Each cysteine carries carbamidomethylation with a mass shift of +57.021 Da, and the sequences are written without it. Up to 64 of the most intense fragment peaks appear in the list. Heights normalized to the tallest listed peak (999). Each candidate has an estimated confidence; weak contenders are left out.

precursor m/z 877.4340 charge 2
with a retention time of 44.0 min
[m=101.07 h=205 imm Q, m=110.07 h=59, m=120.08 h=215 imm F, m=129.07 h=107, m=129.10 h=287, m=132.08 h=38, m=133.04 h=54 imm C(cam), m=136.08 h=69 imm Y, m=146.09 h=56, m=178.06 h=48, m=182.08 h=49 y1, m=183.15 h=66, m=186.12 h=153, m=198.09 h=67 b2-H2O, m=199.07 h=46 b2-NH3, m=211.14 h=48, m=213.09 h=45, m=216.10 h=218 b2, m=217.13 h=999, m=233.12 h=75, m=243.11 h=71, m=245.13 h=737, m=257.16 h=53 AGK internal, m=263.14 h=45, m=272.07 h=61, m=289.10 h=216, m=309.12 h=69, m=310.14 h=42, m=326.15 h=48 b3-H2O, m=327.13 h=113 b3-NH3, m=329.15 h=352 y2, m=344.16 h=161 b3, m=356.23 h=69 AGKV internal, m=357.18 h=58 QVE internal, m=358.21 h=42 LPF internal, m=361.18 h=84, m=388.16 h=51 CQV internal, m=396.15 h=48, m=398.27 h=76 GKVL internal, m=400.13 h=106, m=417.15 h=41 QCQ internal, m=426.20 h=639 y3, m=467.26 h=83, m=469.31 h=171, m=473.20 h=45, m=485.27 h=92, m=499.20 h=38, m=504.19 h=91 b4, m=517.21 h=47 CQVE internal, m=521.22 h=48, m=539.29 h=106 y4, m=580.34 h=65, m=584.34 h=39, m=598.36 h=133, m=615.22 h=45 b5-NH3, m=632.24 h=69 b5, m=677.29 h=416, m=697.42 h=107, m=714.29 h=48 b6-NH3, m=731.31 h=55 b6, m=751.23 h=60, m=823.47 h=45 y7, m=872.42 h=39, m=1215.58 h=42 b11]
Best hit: TNQCQVEAGKVLPFY
Est. probability: 99%
Mods: only the fixed ones
Molecular formula: C78H120N20O24S
Theoretical neutral mass: 1752.8505 Da
Precursor error: +1.7 ppm
Backbone bonds with an ion: 10 of 14
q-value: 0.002
Observed mass: 1752.853 Da
Specificity: one end was not made by the enzyme
Residues whose order the peaks leave open: T1-N2, E7-A8, G9-V11

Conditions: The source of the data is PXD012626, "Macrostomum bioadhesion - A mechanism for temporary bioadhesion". The sample was obtained from Macrostomum lignano. Experimental condition: strain: DV1. Proteolytic enzyme: trypsin. Instrument used: Q Exactive. Fragmentation used: HCD.